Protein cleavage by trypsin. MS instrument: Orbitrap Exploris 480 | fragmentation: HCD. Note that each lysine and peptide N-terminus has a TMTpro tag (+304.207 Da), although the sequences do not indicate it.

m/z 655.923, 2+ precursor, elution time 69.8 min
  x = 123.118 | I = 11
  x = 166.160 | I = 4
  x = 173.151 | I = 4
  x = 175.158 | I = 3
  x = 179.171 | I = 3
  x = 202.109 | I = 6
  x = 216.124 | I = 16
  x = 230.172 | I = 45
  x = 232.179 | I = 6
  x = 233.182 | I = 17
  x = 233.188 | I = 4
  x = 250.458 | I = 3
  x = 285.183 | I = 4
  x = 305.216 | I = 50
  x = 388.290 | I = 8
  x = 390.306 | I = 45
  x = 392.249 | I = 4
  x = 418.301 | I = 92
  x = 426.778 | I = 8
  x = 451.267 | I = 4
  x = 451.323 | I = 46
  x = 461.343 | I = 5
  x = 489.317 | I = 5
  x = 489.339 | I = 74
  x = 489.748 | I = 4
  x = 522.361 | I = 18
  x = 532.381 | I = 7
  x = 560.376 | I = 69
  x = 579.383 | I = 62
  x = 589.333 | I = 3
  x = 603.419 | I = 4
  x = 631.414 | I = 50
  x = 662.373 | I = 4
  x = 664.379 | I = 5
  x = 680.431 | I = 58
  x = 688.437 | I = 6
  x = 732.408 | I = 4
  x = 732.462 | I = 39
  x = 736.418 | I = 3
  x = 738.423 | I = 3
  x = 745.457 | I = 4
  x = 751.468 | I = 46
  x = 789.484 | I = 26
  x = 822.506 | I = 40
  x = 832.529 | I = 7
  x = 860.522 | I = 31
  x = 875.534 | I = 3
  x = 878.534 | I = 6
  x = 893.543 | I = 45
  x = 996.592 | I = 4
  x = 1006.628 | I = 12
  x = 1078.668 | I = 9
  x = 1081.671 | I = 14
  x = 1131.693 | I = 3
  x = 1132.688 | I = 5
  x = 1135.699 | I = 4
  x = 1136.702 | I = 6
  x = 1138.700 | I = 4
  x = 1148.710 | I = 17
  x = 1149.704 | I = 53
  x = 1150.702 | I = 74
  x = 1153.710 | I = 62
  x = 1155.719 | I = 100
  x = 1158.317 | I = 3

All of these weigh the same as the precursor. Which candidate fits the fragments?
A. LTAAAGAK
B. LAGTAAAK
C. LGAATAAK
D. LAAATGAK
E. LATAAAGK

D
Matches among the b and y ions: 8 for A, 8 for B, 6 for C, 14 for D and 8 for E.

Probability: 99%
Fragment assignments:
m/z 451.32: y1
m/z 522.36: y2
m/z 579.38: y3
m/z 680.43: y4
m/z 751.47: y5
m/z 822.51: y6
m/z 893.54: y7
m/z 418.30: b1
m/z 489.34: b2
m/z 560.38: b3
m/z 631.41: b4
m/z 732.46: b5
m/z 789.48: b6
m/z 860.52: b7
m/z 875.53: y7-18
m/z 390.31: a1
m/z 461.34: a2
m/z 532.38: a3
m/z 603.42: a4
m/z 832.53: a7
m/z 305.22: intact tag